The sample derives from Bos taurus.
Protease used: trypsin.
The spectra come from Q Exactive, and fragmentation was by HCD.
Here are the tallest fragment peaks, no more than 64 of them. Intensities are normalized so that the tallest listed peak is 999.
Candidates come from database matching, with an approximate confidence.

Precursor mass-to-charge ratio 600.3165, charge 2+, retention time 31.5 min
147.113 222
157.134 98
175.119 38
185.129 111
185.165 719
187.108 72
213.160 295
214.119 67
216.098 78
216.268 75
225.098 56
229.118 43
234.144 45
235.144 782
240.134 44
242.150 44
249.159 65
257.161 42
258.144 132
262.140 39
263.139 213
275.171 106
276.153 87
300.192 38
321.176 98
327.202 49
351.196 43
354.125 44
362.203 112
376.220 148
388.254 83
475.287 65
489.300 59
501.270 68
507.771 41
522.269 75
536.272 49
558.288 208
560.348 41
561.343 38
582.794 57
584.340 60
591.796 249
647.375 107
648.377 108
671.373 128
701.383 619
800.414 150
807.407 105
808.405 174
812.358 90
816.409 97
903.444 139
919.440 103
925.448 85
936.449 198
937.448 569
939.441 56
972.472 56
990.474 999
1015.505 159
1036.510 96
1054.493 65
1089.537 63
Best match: LASQELGPAADK (firm, 99%)
Modified residues: none
Elemental formula: C51H86N14O19
Precursor error: -0.8 ppm
Matched intensity: 13%
Neutral mass: 1198.618 Da
Stretches of unproven order: L1-A2, S3-Q4, P8-A10
Peaks accounted for:
mz,ion
147.11,y1+
558.29,y6+
1015.51,y10+
800.41,y8+
671.37,y7+
185.13,b2+
157.13,a2+
501.27,y5+
262.14,y2+